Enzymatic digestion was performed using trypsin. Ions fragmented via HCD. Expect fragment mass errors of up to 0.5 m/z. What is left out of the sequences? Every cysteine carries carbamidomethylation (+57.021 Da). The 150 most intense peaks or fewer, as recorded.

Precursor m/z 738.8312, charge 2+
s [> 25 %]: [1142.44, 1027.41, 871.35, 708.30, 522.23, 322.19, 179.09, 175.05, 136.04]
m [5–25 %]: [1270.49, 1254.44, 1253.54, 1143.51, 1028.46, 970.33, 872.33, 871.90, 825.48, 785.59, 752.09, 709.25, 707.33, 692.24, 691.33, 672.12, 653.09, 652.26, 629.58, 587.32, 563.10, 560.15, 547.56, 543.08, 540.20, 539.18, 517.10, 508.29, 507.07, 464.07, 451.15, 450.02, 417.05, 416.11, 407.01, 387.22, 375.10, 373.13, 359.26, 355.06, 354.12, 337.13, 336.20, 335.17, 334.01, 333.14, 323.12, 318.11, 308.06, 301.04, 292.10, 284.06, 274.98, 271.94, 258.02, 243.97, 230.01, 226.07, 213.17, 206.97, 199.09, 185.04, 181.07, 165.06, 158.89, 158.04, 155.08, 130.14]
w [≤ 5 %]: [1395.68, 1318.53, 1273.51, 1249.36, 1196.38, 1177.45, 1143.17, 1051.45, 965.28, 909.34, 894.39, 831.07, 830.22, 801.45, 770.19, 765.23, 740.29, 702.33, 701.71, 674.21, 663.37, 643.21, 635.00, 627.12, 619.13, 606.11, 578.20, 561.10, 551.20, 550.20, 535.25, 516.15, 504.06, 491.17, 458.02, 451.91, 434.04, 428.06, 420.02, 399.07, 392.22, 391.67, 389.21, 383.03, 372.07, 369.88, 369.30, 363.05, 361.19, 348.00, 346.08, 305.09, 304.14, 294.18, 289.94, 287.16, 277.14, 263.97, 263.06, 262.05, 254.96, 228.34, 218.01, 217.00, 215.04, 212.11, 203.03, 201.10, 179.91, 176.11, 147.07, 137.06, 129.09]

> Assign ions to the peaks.
175.05: y1+ +R, 322.19: y2+ +F, 451.15: y3+ +E, 522.23: y4+ +A, 708.30: y5+ +W, 871.35: y6+ +Y, 970.33: y7+ +V, 1027.41: y8+ +G, 1142.44: y9+ +D, 1270.49: y10+ +Q, 206.97: b1+ +(+43.01)-Y, 335.17: b2+ +Q, 450.02: b3+ +D, 507.07: b4+ +G, 606.11: b5+ +V, 158.04: y1-NH3+, 304.14: y2-H2O+, 305.09: y2-NH3+, 1253.54: y10-NH3+, 318.11: b2-NH3+, 179.09: a1+, 136.04: Y immonium, 709.25: y5+ M+1, 1028.46: y8+ M+1

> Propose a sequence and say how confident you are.
(+43.01)-YQDGVYWAEFR
Certainty: 85%

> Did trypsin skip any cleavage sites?
No.

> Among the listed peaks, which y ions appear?
y1, y2, y3, y4, y5, y6, y7, y8, y9 and y10.